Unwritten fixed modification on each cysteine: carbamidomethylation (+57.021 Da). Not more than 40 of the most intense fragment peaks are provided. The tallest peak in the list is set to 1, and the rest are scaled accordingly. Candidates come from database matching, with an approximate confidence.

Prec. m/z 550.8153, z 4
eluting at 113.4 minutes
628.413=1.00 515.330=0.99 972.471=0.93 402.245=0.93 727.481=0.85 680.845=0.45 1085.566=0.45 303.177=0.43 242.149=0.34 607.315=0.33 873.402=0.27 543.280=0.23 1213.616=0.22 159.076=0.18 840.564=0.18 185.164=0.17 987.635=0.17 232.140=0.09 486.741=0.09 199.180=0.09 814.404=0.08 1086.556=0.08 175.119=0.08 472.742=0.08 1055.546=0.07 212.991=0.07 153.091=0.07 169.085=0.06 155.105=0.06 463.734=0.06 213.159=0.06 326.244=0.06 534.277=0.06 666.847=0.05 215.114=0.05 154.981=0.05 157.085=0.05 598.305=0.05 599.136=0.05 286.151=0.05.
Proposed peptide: SAGSRIEDGVLQFLVLLVAGR (near certain, 99%)
PTMs: none
Formula: C98H166N28O29
Theoretical neutral mass: 2199.2376 Da
Mass error: -2.5 ppm
Share of listed intensity explained: 90%
Bonds covered: 13 of 20
Observed mass: 2199.232 Da
Assignments:
  175.119 y1
  232.140 y2
  303.177 y3
  402.245 y4
  515.330 y5
  628.413 y6
  727.481 y7
  840.564 y8
  987.635 y9
  159.076 b2
  873.402 b9
  972.471 b10
  486.741 b10 2+
  1085.566 b11
  543.280 b11 2+
  1213.616 b12
  607.315 b12 2+
  680.845 b13 2+
  215.114 y2-NH3
  286.151 y3-NH3
  534.277 b11-H2O 2+
  598.305 b12-H2O 2+
  185.164 int. VL-CO
  213.159 int. VL
  242.149 int. LQ
  326.244 int. LVL

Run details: The sample derives from Homo sapiens. Recorded for this sample: material: lung tissue; clinical group: adjacent non-malignant lung tissue; method: nanoLC-MS/MS, Q Exactive Plus, data-dependent, label-free. The digest was prepared with trypsin. The fragmentation method was HCD.